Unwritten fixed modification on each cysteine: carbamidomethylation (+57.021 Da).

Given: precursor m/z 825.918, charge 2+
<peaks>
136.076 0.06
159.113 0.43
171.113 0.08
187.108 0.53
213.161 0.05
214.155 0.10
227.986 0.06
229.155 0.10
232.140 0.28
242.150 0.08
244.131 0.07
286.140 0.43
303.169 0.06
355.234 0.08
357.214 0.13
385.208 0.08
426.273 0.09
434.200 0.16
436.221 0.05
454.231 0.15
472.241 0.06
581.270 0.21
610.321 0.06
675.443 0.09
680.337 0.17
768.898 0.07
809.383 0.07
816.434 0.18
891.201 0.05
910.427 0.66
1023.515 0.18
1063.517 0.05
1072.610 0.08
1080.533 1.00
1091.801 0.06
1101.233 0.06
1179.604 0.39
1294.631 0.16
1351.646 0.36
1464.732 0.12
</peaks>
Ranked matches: unidentified
Precursor neutral mass: 1649.821 Da

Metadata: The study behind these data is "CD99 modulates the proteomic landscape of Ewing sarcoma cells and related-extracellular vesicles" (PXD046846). Origin (species): Homo sapiens. Conditions of this sample: strain: TC-71; material: extracellular vesicles from cell culture medium; health: Ewing sarcoma; medium: IMDM with 10% vesicle-depleted fetal bovine serum; time: 24 h conditioning; extract: RIPA lysate, tryptic digest. Proteins were proteolysed with trypsin. For these measurements the instrument was Q Exactive.